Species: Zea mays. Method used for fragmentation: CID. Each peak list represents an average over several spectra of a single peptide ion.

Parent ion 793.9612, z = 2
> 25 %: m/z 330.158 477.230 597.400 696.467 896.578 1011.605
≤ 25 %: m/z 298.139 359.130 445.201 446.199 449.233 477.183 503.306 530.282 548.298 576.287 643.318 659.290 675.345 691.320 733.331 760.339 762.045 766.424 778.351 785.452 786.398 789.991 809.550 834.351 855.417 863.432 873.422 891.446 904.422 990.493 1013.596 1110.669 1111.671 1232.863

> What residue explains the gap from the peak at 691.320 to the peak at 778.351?
The spacing of 87.031 matches serine (S), whose residue mass is 87.032.

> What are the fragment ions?
597.400 -> y5, 696.467 -> y6 +V, 809.550 -> y7 +L, 896.578 -> y8 +S, 1011.605 -> y9 +D, 1110.669 -> y10 +V, 330.158 -> b3 +TLD, 477.230 -> b4 +F, 691.320 -> b6 +VD, 778.351 -> b7 +S, 990.493 -> b9 +LV, 760.339 -> b7-H2O, 873.422 -> b8-H2O, 449.233 -> a4

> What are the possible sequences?
#1 TLDFVDSLVPLVIR (99%)

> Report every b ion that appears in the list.
b3, b4, b6, b7 and b9.

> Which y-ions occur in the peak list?
y5, y6, y7, y8, y9 and y10.

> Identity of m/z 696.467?
The signal at m/z 696.467 corresponds to y6, namely the last 6 residues (VPLVIR), charge 1+.